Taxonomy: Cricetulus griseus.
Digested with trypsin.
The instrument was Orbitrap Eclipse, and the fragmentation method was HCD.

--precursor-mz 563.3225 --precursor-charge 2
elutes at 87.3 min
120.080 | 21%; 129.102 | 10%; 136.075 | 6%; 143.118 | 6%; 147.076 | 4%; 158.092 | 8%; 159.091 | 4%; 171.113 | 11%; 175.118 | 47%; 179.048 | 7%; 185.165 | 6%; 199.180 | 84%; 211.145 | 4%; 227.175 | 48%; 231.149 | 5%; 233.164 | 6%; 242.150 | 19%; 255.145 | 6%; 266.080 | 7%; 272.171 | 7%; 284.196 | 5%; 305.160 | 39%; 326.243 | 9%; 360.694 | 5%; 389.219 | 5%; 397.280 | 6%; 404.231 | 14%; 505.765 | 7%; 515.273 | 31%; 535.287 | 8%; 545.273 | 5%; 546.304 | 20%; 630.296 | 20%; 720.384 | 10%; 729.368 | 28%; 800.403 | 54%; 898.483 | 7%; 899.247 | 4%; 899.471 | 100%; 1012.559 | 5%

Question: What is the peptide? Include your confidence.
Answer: IIVAVDGWPR
Confidence in the match: 0.99
Other possibilities: none in contention

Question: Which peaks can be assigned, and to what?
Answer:
175.118  y1
272.171  y2
515.273  y4
630.296  y5
729.368  y6
800.403  y7
899.471  y8
1012.559  y9
227.175  b2
326.243  b3
397.280  b4
158.092  y1-NH3
255.145  y2-NH3
199.180  a2
143.118  internal VA-CO
171.113  internal VA
284.196  internal IVA
159.091  immonium W

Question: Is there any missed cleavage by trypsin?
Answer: No, none.

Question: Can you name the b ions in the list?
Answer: b2, b3 and b4.

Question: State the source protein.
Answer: Exosome complex exonuclease RRP44 (A0A8C2MWB4), residues 398 to 407 (shared; other genes: 2).